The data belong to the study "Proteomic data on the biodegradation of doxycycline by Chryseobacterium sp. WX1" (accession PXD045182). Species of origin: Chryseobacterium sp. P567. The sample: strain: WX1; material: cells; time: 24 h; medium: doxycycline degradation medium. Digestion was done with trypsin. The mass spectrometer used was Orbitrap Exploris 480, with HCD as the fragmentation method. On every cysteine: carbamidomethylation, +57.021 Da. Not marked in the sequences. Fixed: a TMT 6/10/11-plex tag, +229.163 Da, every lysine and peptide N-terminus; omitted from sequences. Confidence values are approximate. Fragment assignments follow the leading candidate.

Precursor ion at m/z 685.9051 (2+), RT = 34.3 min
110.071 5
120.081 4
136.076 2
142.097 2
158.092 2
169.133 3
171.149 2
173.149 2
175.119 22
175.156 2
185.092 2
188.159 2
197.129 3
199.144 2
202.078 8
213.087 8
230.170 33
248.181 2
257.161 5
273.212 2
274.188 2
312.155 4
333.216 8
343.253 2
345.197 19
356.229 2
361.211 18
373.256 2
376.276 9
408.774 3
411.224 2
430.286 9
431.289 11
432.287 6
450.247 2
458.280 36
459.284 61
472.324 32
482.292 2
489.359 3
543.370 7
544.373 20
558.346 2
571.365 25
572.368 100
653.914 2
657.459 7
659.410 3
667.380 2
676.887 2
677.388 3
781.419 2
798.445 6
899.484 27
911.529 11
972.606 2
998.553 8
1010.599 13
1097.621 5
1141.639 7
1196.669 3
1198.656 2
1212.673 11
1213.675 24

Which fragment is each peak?
whole tag at 230.170; y4 at 472.324; b6 at 899.484; y1 at 175.119; b1 at 361.211; y9 at 1010.599; y8 at 911.529; b7 at 998.553; a1 at 333.216; y7 at 798.445; a2 at 432.287; b8 at 1097.621; y2-NH3 at 257.161; internal-PDV at 312.155; precursor-NH3²⁺ at 677.388; internal-PDVV at 411.224; y1-NH3 at 158.092; y2 at 274.188; y7-NH3 at 781.419; y3-NH3 at 356.229; y3 at 373.256; y6-NH3 at 667.380

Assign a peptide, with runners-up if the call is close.
MVLNPDVVVR (confidence 99%)

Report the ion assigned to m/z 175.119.
The m/z 175.119 peak is y1, meaning the last residue (R), charge 1+.

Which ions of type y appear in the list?
y1, y2, y3, y4, y7, y8 and y9.